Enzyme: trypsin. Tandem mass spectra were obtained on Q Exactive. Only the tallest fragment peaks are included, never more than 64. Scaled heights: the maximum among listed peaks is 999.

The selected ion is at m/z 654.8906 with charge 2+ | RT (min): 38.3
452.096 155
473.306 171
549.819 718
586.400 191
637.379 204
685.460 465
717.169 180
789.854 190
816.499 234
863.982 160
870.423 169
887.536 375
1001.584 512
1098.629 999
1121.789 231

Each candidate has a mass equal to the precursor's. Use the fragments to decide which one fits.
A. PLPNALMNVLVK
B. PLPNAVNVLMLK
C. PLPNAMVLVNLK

Option C: PLPNAMVLVNLK.

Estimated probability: 99%
Ion assignments: {"y4": 473.306, "y10²⁺": 549.819, "y6": 685.460, "y7": 816.499, "y8": 887.536, "y9": 1001.584, "y10": 1098.629}